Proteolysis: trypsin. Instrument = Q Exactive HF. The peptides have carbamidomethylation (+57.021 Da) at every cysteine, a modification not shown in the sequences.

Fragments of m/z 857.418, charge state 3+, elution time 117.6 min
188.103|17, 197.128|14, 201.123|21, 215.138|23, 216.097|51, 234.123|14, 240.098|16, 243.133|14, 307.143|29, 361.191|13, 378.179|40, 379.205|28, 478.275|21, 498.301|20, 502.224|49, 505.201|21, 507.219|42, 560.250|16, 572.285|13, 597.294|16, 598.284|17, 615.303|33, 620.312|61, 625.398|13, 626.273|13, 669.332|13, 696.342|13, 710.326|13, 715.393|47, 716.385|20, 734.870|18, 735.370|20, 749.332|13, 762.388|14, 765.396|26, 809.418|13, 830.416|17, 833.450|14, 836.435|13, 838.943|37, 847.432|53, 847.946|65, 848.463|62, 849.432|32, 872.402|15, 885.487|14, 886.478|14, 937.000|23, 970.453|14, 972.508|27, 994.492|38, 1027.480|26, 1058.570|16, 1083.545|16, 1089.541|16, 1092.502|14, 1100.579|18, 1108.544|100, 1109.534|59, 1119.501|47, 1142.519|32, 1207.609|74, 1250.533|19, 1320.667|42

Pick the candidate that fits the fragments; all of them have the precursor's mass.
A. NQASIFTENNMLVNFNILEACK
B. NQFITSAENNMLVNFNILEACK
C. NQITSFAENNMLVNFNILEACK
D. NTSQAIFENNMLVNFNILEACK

Choice D, NTSQAIFENNMLVNFNILEACK.

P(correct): 99%
Interpreted peaks: {"y9": 1108.54, "y10": 1207.61, "y5": 620.31, "y7": 847.43, "b2": 216.10, "b5": 502.22, "b10": 1119.50, "y4": 507.22, "y3": 378.18, "y8": 994.49, "b6": 615.30, "y2": 307.14, "internal-LE-CO": 215.14, "internal-FENN": 505.20, "b11": 1250.53, "a2": 188.10, "b6-NH3": 598.28, "y7-NH3": 830.42, "b6-H2O": 597.29, "b7": 762.39, "internal-LE": 243.13}